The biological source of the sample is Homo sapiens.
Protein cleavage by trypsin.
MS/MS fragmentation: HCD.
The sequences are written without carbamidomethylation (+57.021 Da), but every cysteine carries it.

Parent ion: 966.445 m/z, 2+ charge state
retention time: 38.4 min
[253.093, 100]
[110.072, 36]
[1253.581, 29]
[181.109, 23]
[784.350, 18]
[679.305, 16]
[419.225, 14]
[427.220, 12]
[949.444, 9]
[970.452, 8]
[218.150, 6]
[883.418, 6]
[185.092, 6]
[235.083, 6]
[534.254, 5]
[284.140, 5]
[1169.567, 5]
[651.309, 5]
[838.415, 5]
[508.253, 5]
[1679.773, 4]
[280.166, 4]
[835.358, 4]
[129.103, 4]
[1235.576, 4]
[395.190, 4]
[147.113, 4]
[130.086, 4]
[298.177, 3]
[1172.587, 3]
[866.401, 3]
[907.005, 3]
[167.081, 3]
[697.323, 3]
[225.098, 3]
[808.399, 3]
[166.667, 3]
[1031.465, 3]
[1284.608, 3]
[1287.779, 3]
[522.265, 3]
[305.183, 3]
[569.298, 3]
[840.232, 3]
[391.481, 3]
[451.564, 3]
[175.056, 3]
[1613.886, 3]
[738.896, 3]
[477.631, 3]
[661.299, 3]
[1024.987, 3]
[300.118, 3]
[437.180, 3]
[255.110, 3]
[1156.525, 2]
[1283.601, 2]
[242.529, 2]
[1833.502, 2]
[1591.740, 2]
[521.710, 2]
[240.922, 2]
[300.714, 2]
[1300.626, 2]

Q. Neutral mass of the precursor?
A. From (m/z − 1.00728) × 2 we get 1930.875 Da.

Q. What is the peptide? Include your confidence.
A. HDPSLQ(+0.98)PWSVSYDGGSAK [almost certain]

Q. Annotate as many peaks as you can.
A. 110.072: imm. H, 129.103: y1-18, 130.086: y1-17, 147.113: y1, 167.081: internal PS-18, 185.092: internal PS, 218.150: y2, 225.098: a2, 235.083: b2-18, 253.093: b2, 280.166: internal PSL-18, 284.140: internal PW, 298.177: internal PSL, 300.118: internal DPS, 305.183: y3, 419.225: y5, 427.220: internal PSLQ(+0.98), 437.180: b4, 534.254: y6, 651.309: a6, 661.299: b6-18, 679.305: b6, 697.323: y7, 784.350: y8, 883.418: y9, 970.452: y10, 1031.465: b9-18, 1156.525: y11, 1235.576: b11, 1253.581: y12

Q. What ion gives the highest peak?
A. Ion b2 is the peak at m/z 253.093: the first 2 residues (HD), charge 1+.

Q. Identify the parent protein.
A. Carbonic anhydrase 3 (CA3, P07451), residues 40 to 57.

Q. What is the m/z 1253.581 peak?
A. m/z 1253.581 = y12; the last 12 residues (PWSVSYDGGSAK), charge 1+.

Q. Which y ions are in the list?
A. y1, y2, y3, y5, y6, y7, y8, y9, y10, y11 and y12.